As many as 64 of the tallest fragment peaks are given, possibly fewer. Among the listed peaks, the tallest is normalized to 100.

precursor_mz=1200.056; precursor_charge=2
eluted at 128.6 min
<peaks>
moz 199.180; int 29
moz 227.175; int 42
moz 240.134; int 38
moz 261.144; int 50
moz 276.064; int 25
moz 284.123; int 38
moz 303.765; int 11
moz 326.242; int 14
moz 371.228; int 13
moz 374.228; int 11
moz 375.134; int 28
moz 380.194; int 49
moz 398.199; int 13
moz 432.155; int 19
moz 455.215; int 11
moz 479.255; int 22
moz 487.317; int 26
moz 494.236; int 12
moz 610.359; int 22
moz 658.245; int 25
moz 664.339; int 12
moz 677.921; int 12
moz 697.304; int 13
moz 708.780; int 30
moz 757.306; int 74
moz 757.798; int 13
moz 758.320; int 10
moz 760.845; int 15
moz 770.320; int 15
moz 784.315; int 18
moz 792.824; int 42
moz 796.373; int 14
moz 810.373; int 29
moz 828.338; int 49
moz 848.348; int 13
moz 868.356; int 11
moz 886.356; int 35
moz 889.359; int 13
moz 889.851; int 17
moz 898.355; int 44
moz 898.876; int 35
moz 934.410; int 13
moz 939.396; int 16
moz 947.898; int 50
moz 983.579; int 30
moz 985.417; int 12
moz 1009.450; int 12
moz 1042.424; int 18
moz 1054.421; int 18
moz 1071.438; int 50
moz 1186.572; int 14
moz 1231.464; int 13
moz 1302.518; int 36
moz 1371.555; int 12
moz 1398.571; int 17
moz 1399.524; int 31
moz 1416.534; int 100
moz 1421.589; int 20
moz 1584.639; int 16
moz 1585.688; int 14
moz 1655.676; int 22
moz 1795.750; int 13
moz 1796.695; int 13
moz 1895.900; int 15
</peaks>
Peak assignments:
ion	m/z
y2 +LE	261.14
y3 +L	374.23
y4 +I	487.32
y10	983.58
b2 +DC[+57.0215]	276.06
b3 +V	375.13
b4 +G	432.16
b6 +PE	658.25
b7 +V	757.31
b8 +E	886.36
b10 +NA	1071.44
b11 +C[+57.0215]	1231.46
b12 +A	1302.52
b13 +N	1416.53
b15 +PA	1584.64
b16 +A	1655.68
b8-H2O	868.36
b10-NH3	1054.42
b13-NH3	1399.52
b18-H2O	1795.75
b18-NH3	1796.70
internal IL-CO	199.18
internal IL	227.18
internal PAA	240.13
internal GPE	284.12
internal VIL	326.24
internal GTVI	371.23
internal PEVE	455.22
Peptide: DC[+57.0215]VGPEVENAC[+57.0215]ANPAAGTVILLE, probability 99%
Elemental formula: C100H163N27O37S2 | Bonds covered: 15 of 22 | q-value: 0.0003 | Precursor neutral mass: 2398.097 Da | Cleavage: one end was not made by the enzyme | Residues whose order the peaks leave open: D1-C2, P5-E6, N9-A10, P14-A15, G17-V19, L22-E23

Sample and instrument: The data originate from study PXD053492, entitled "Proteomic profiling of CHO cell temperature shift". Source species: Cricetulus griseus. The sample: strain: CHO-K1 (monoclonal antibody producing); material: cells; medium: SFM-II; treatment: temperature shift to 31 °C. The peptides come from proteins digested with trypsin. Fragment spectra were generated by HCD and measured on Orbitrap Eclipse.